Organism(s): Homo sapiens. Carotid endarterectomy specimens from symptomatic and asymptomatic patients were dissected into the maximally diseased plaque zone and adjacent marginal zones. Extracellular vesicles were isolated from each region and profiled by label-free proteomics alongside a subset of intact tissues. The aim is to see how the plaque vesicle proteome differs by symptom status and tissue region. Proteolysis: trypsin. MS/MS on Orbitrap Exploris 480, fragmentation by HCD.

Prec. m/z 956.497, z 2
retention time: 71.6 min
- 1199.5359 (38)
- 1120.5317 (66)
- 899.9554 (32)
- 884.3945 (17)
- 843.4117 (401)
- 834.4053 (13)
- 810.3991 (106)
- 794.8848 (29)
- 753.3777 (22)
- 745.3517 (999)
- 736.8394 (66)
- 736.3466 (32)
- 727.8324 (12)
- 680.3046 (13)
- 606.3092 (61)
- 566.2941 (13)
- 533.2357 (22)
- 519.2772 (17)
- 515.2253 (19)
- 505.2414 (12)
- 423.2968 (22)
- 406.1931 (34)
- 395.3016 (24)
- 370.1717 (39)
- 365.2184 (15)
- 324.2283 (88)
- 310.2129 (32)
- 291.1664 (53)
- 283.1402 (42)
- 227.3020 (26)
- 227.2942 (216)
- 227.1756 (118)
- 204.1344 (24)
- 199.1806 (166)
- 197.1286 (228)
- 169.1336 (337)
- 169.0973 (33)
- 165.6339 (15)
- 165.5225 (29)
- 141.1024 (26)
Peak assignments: 204.13 [y2 +GK]; 291.17 [y3 +S]; 406.19 [y4 +D]; 519.28 [y5 +I]; 606.31 [y6 +S]; 753.38 [y7 +F]; 810.40 [y8 +G]; 1120.53 [y10 +YF]; 745.35 [y14²⁺]; 794.88 [y15²⁺ +V]; 843.41 [y16²⁺ +P]; 899.96 [y17²⁺ +I]; 227.18 [b2 +LI]; 324.23 [b3 +P]; 423.30 [b4 +V]; 736.35 [y7-NH3]; 736.84 [y14-NH3²⁺]; 834.41 [y16-H2O²⁺]; 199.18 [a2]; 395.30 [a4]; 141.10 [internal PA-CO]; 169.10 [internal PA]; 169.13 [internal PV-CO]; 197.13 [internal PV]; 283.14 [internal PAN]; 310.21 [internal IPV]; 365.22 [internal PVPA]; 370.17 [internal PANS]; 515.23 [internal YFGF]; 533.24 [internal PANSY]; 566.29 [internal PVPANS]; 680.30 [internal PANSYF]
Top hit: LIPVPANSYFGFSIDSGK (99%)
Molecular formula: C90H134N20O26
Explained intensity: 90%
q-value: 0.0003